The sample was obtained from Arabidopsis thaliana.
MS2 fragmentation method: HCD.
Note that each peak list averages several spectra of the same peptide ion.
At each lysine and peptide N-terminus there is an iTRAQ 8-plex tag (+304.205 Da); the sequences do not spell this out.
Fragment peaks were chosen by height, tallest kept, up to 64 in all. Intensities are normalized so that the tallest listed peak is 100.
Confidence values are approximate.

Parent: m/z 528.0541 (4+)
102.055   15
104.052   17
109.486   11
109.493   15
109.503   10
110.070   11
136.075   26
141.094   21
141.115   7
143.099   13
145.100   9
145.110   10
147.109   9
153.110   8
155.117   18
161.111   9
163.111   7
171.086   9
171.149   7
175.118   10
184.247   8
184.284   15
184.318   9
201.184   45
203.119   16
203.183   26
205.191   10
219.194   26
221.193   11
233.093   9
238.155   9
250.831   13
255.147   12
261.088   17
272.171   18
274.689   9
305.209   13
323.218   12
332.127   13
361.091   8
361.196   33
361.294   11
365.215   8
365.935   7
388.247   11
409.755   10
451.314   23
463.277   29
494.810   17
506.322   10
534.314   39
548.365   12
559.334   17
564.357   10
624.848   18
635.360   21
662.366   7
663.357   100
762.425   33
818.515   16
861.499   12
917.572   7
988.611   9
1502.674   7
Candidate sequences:
1) TGAEVVMEAVNKPR | secure
Modified residues: only the fixed ones
Elemental formula: C77[13C]14H157N25[15N]2O27S
Matched intensity: 43%
Protein's organism: Arabidopsis thaliana
Order taken from the database: T1-G2, N11-K12
Fragment assignments:
663.357  b4
534.314  b3
762.425  b5
463.277  b2
635.360  a4
272.171  y2
624.848  y8^2+
104.052  imm(M)
494.810  y6^2+
559.334  y7^2+
818.515  y4
102.055  imm(E)
305.209  whole tag
332.127  int MEA
861.499  b6
255.147  y2-NH3
506.322  a3
409.755  y4^2+
175.118  y1
988.611  y6
917.572  y5